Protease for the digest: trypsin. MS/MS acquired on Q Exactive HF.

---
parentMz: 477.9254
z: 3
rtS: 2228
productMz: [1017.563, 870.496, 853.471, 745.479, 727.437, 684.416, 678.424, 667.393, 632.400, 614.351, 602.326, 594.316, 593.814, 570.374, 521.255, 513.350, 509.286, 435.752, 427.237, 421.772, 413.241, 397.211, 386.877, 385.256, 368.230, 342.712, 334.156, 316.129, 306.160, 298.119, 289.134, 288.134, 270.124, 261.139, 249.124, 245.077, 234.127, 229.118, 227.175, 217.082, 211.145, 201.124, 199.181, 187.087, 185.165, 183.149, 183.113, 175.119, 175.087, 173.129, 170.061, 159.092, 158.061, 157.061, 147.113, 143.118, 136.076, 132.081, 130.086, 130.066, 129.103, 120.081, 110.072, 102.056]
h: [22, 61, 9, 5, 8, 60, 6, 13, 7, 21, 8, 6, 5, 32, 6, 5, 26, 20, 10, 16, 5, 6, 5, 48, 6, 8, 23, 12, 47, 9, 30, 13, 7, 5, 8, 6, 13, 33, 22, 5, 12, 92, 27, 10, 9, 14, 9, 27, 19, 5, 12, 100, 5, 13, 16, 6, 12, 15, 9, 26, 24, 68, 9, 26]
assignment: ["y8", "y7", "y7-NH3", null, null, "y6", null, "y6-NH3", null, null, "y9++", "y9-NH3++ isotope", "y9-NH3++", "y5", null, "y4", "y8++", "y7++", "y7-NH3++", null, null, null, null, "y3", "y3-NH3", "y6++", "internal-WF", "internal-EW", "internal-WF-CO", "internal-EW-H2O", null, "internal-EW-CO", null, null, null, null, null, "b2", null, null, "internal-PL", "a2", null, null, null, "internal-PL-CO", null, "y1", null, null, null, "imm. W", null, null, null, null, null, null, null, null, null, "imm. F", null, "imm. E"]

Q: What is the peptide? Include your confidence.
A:
#1 VEWFWNGKPLR | 99%

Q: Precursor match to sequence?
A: Calc. m/z 477.9226, error +5.9 ppm.

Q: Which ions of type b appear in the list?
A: b2.

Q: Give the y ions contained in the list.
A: y1, y3, y4, y5, y6, y7, y8 and y9.

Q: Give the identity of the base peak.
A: The peak at m/z 159.092 is imm. W: the immonium ion of tryptophan.